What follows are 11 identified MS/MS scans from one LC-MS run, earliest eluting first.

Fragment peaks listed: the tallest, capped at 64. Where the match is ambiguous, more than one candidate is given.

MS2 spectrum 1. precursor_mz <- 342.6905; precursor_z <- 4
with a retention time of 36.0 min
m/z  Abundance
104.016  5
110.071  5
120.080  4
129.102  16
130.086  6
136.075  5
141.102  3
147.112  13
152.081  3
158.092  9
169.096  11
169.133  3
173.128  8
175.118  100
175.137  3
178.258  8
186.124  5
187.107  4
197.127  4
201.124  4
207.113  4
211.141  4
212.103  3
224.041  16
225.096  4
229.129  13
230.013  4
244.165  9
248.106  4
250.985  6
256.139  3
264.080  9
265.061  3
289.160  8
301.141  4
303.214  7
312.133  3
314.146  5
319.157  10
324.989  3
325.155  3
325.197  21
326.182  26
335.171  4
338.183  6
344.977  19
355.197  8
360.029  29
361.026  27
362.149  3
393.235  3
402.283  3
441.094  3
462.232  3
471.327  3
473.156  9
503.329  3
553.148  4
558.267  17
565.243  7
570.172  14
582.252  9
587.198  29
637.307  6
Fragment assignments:
175.118 y1 +R
303.214 y2 +K
402.283 y3 +V
503.329 y4 +T
393.235 b3 +VRH
637.307 b5 +ED
319.157 b5²⁺
158.092 y1-NH3
120.080 b2-NH3²⁺
110.071 H immonium
ID: VRHEDVETVKR (secure)

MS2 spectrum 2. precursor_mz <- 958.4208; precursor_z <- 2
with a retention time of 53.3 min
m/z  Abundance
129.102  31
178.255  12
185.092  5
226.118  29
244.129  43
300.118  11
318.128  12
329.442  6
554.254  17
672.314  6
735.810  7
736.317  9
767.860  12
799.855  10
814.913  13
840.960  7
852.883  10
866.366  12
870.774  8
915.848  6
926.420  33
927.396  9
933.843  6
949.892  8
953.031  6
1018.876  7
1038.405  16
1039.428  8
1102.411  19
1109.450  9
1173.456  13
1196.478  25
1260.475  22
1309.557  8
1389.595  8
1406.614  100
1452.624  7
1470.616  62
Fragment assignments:
554.254 y4
1102.411 y9
1260.475 y11 +SA
1470.616 y13 +PL
735.810 y13²⁺
799.855 y14²⁺ +K
318.128 b3 +TTD
866.366 y7-CH4SO
1038.405 y9-CH4SO
1109.450 y10-CH4SO
1196.478 y11-CH4SO
1309.557 y12-CH4SO
1406.614 y13-CH4SO
767.860 y14-CH4SO²⁺
185.092 b2-H2O
300.118 b3-H2O
926.420 parent-CH4SO²⁺
736.317 y13²⁺ isotope
ID: TTDKPLSAGDM[+15.9949]NDEYSR (probable)

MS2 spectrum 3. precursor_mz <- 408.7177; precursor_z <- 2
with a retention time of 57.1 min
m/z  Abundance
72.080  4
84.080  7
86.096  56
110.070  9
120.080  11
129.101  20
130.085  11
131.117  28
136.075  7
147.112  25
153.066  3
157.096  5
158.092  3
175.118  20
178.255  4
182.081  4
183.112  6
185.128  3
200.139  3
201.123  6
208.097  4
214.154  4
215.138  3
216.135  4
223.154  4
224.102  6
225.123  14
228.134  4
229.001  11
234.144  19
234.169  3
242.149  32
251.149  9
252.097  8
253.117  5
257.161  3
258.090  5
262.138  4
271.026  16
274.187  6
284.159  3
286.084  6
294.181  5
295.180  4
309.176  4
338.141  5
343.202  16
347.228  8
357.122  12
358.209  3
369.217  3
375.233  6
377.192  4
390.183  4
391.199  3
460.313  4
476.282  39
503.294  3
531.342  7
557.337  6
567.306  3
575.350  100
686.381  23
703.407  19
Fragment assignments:
147.112 y1 +K
234.144 y2 +S
347.228 y3 +I
460.313 y4 +L
531.342 y5 +A
286.084 b2 +[-17.0265]-QC[+71.0371]
357.122 b3 +A
129.101 y1-H2O
130.085 y1-NH3
216.135 y2-H2O
258.090 a2
84.080 K-NH3 immonium
86.096 L/I immonium
ID: [-17.0265]-QC[+71.0371]ALISK (probable)

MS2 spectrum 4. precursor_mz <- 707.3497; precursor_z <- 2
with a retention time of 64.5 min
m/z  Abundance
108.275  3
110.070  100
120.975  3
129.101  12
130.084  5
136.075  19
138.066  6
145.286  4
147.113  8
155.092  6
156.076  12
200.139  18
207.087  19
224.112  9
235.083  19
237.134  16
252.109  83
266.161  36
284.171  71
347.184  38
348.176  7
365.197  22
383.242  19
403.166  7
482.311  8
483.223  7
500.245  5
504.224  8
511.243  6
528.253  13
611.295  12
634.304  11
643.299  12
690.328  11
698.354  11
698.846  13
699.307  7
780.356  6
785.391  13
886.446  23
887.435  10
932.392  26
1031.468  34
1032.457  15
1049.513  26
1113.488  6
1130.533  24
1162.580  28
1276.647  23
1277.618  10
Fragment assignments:
147.113 y1 +K
284.171 y2 +H
383.242 y3 +V
482.311 y4 +V
785.391 y6 +C[+71.0371]E
886.446 y7 +T
1049.513 y8 +Y
1162.580 y9 +L
1276.647 y10 +N
252.109 b2 +HN
365.197 b3 +L
528.253 b4 +Y
932.392 b7 +TC[+71.0371]E
1031.468 b8 +V
1130.533 b9 +V
634.304 b10²⁺ +H
129.101 y1-H2O
130.084 y1-NH3
266.161 y2-H2O
235.083 b2-NH3
347.184 b3-H2O
611.295 b5-H2O
1113.488 b9-NH3
224.112 a2
698.354 parent-H2O²⁺
698.846 parent-NH3²⁺
237.134 int VH
403.166 int C[+71.0371]EV
110.070 H immonium
136.075 Y immonium
ID: HNLYTC[+71.0371]EVVHK (probable)

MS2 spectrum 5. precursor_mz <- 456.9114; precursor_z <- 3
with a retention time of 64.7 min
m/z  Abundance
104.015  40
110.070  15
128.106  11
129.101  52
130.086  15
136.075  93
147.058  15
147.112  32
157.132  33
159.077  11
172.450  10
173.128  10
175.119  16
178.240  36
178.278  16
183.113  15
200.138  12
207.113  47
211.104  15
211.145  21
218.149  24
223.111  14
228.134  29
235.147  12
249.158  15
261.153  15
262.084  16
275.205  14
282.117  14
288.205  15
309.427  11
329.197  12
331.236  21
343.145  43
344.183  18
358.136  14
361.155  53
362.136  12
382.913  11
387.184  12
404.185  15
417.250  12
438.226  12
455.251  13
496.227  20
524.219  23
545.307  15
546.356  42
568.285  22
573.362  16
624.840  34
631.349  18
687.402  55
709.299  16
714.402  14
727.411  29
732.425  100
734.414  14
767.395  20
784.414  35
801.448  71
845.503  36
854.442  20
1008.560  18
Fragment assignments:
147.112 y1 +K
275.205 y2 +K
546.356 y5 +GTL
732.425 y7 +GE
845.503 y8 +I
1008.560 y9 +Y
262.084 b2 +C[+71.0371]S
361.155 b3 +V
524.219 b4 +Y
129.101 y1-H2O
130.086 y1-NH3
329.197 y6-H2O²⁺
714.402 y7-H2O
545.307 y10-H2O²⁺
343.145 b3-H2O
147.058 a1
136.075 Y immonium
ID: C[+71.0371]SVYIGEGTLKK (probable)

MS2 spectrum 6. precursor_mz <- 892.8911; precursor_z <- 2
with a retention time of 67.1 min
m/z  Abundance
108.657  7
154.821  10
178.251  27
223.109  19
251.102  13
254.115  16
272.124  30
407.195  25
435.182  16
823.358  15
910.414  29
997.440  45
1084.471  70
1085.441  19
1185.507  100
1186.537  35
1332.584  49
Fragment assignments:
823.358 y7
910.414 y8 +S
997.440 y9 +S
1084.471 y10 +S
1185.507 y11 +T
1332.584 y12 +F
272.124 b3-H2O
435.182 b4-H2O
223.109 int SY-CO
251.102 int SY
ID: TTSYFTSSSSNNTTMR (probable)

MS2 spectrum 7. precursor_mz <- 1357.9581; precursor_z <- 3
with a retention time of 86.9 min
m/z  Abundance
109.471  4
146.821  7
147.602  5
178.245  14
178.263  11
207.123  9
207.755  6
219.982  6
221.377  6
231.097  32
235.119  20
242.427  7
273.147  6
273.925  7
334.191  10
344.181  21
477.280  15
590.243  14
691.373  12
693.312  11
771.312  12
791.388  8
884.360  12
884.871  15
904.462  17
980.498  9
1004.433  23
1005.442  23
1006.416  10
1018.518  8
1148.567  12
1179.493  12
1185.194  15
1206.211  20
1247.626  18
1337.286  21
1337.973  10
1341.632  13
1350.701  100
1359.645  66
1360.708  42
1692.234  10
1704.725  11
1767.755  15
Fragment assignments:
1004.433 y10
771.312 y14²⁺
1767.755 y16 +PE
884.360 y16²⁺
231.097 b2 +TE
344.181 b3 +I
691.373 b6 +LPH
1148.567 b10
1247.626 b11 +V
1360.708 b12 +L
590.243 int PAEYE
1005.442 y10 isotope
ID: TEILPHVNDEVLPAEYELNQPEPEHC[+71.0371]PGPESDM[+15.9949]AGK (probable)

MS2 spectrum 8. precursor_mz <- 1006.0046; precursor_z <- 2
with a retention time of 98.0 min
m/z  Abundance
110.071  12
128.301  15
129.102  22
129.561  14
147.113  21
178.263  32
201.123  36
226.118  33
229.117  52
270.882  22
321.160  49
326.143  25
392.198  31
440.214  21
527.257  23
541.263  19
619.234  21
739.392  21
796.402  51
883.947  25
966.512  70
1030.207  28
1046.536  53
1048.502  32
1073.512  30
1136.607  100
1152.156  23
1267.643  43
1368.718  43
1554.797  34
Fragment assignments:
147.113 y1 +K
321.160 y2 +C[+71.0371]
392.198 y3 +A
739.392 y6 +YAL
796.402 y7 +G
966.512 y9 +GL
1136.607 y11 +GI
1267.643 y12 +M
1368.718 y13 +T
229.117 b2 +LD
129.102 y1-H2O
440.214 b5-H2O
201.123 a2
ID: LDAGTNATMGIGLGYALAC[+71.0371]K (probable)

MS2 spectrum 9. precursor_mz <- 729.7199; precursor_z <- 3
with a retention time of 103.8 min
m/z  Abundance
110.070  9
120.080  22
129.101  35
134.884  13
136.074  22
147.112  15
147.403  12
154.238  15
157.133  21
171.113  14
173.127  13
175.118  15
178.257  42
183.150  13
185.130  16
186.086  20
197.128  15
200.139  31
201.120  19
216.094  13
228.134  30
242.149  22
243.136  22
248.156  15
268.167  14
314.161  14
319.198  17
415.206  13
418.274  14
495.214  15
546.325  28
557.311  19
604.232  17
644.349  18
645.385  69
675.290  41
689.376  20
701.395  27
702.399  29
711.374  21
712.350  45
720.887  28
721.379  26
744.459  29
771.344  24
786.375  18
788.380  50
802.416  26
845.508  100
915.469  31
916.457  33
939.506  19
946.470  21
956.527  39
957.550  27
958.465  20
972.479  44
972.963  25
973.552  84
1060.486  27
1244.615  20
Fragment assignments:
147.112 y1 +K
248.156 y2 +T
319.198 y3 +A
418.274 y4 +V
546.325 y5 +Q
645.385 y6 +V
744.459 y7 +V
845.508 y8 +T
973.552 y9 +Q
185.130 b2 +AL
129.101 y1-H2O
201.120 y4-NH3²⁺
956.527 y9-NH3
268.167 b3-CH4SO
771.344 b7-NH3
157.133 a2
ID: ALM[+15.9949]DNNIQANIQTVVQVATK (secure)

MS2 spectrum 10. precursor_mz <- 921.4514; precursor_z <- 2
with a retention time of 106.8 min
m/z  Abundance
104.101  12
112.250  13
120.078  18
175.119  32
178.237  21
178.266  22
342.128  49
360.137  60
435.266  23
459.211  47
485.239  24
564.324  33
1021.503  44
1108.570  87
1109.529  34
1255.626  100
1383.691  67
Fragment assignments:
175.119 y1 +R
435.266 y3 +LF
564.324 y4 +E
1108.570 y9
1255.626 y10 +F
1383.691 y11 +Q
360.137 b3 +[+42.0106]-TTD
459.211 b4 +V
342.128 b3-H2O
120.078 F immonium
ID: [+42.0106]-TTDVQFSSQEIELFR (secure)

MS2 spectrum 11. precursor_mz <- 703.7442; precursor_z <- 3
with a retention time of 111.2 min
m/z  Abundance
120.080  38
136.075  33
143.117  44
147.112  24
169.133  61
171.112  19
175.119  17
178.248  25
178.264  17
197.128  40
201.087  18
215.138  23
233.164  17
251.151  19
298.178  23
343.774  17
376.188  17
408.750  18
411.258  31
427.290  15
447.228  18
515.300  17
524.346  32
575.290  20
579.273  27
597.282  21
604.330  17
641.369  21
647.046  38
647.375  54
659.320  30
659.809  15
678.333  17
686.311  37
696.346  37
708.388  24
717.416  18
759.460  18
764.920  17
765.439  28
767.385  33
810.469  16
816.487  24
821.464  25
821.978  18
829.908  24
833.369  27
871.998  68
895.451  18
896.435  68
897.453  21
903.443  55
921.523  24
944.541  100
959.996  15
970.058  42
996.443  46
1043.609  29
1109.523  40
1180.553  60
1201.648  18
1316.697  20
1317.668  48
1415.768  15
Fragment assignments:
147.112 y1 +K
604.330 y5
717.416 y6 +I
816.487 y7 +V
408.750 y7²⁺
944.541 y9 +GA
1043.609 y10 +V
1316.697 y13 +DSA
1415.768 y14 +V
708.388 y14²⁺
821.464 y16²⁺ +LI
871.998 y17²⁺ +T
921.523 y18²⁺ +V
970.058 y19²⁺ +P
171.112 b2 +GI
143.117 a2
298.178 int PVT
411.258 int IPVT
427.290 int VTLI
524.346 int PVTLI
ID: GIPVTLIVDSAVGAVIDKVDK (secure)
Another precursor seems to contribute: HLNMTVAELFLDIHAIYEEQQGSR, 4+, precursor 704.35. Ions: y1 175.119, b2 251.151, y4 447.228, y5 575.290, b5 597.282, b6 696.346, b7 767.385, y7 833.369, y8 996.443, y9 1109.523, y10 1180.553

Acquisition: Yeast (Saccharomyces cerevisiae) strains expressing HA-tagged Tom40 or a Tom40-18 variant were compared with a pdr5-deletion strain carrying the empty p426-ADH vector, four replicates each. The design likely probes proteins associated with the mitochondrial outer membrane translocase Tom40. Recorded for this sample: organism: Saccharomyces cerevisiae. Proteolysis: trypsin. MS2 fragmentation method: HCD.